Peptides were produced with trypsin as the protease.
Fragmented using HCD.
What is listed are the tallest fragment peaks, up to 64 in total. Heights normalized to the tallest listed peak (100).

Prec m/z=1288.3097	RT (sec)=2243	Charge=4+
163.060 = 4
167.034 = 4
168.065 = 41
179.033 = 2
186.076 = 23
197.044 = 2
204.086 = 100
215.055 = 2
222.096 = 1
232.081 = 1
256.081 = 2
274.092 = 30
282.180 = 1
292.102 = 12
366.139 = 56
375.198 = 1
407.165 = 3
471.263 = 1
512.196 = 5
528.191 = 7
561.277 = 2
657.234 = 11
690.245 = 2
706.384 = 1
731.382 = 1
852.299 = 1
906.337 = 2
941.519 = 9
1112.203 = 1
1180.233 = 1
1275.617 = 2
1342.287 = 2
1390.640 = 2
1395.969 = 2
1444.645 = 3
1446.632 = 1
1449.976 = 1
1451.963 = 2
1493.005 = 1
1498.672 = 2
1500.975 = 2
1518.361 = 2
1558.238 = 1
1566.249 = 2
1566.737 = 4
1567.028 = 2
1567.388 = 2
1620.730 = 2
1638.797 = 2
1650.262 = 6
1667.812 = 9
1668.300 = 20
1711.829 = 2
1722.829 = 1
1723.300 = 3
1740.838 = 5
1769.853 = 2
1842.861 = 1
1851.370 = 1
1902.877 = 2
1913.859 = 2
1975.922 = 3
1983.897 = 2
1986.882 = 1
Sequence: no peptide assigned